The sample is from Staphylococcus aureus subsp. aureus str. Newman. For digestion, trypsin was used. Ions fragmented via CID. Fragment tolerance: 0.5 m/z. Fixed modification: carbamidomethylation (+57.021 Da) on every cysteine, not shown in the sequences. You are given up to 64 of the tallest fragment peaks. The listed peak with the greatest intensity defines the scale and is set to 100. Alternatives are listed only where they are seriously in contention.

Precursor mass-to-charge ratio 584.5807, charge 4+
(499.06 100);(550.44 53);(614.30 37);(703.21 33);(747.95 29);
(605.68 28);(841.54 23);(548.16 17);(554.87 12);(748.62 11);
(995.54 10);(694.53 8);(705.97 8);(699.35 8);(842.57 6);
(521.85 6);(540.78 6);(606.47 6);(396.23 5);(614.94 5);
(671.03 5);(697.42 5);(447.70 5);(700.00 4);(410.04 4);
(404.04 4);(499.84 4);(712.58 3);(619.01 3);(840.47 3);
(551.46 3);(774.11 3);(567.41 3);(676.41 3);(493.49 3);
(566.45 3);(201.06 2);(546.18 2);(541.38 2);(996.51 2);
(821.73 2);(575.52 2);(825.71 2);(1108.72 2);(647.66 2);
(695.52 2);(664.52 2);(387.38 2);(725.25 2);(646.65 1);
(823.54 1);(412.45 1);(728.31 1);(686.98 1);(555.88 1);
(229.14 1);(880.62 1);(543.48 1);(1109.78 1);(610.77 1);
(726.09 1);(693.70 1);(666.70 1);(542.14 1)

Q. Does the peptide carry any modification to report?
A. Yes, the peptide bears a heavy SILAC label on K4 and a heavy SILAC label on K22.

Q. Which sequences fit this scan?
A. DIDK[+8.0142]TIFPGIQGGPLEHVIAAK[+8.0142]
Confidence: 0.99

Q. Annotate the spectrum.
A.
a2	201.06
y15³⁺	499.06
y10²⁺	521.85
y11-H2O²⁺	541.38
y16³⁺	548.16
y11²⁺	550.44
b10²⁺	554.87
y12-H2O²⁺ or y12-NH3²⁺	605.68
y12²⁺	614.30
b11²⁺	619.01
y13²⁺	671.03
b6	694.53
b6 iso1	695.52
y14²⁺	699.35
y20³⁺	703.21
y15²⁺	747.95
b7	841.54
b7 iso1	842.57
b9	995.54
b9 iso1	996.51

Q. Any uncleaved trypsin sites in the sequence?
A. Missed cleavages: none.